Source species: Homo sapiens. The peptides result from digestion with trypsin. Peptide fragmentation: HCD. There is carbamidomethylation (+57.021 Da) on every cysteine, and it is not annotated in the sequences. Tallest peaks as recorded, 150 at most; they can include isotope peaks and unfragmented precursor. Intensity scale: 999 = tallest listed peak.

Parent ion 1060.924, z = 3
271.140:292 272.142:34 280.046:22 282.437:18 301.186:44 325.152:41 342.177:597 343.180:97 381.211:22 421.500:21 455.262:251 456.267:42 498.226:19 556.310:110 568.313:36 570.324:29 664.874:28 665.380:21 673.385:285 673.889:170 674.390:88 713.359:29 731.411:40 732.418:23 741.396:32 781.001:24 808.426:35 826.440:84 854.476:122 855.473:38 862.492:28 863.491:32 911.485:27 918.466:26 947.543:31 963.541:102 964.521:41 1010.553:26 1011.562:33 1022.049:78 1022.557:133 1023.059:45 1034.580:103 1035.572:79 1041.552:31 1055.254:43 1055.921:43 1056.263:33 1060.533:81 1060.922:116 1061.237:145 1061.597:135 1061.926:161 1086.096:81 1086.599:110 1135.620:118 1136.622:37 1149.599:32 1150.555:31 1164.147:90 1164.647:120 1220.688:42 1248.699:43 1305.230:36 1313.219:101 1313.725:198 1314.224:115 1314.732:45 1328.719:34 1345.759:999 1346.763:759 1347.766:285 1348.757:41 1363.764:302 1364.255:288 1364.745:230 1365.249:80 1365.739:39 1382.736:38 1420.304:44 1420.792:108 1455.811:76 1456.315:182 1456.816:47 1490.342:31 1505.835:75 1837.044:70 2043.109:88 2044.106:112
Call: (carb)-QVAITGQLGVKPQTGNSIPLTATNFRIQGK
Reliability: confident
Next best: n/a
Theoretical neutral mass: 3179.7415 Da
Intensity explained: 76%
Source protein: Nuclear factor related to kappa-B-binding protein (NFRKB, Q6P4R8)
Location: 921-950
Taxon: Homo sapiens
Residues whose order the peaks leave open: Q1-V2, G6-Q7, P12-Q13, T14-I18, N24-K30
Identified fragments: y7 = 862.492, y8 = 963.541, y9 = 1034.580, y10 = 1135.620, y10++ = 568.313, y11 = 1248.699, y12 = 1345.759, y12++ = 673.385, y19 = 2043.109, y19++ = 1022.049, y20++ = 1086.096, y22++ = 1164.147, y23++ = 1220.688, y25++ = 1313.219, y27++ = 1420.304, y28++ = 1455.811, b2 = 271.140, b3 = 342.177, b4 = 455.262, b5 = 556.310, b7 = 741.396, b8 = 854.476, b9 = 911.485, b10 = 1010.553, b13 = 1363.764, y6-NH3 = 731.411, y12-NH3 = 1328.719, y12-NH3++ = 664.874, y18-H2O++ = 964.521, b3-NH3 = 325.152, precursor-NH3+++ = 1055.254, precursor+++ = 1060.922, b2 iso1 = 272.142, b3 iso1 = 343.180, b4 iso1 = 456.267, y12-NH3++ iso1 = 665.380, y12++ iso1 = 673.889, y12++ iso2 = 674.390, y6-NH3 iso1 = 732.418, b8 iso1 = 855.473, b10 iso1 = 1011.562, y19++ iso1 = 1022.557, y19++ iso2 = 1023.059, y20++ iso1 = 1086.599, y10 iso1 = 1136.622, y22++ iso1 = 1164.647, y25++ iso1 = 1313.725, y25++ iso2 = 1314.224, y25++ iso3 = 1314.732, y12 iso1 = 1346.763, y12 iso2 = 1347.766, y28++ iso1 = 1456.315, y28++ iso2 = 1456.816, y19 iso1 = 2044.106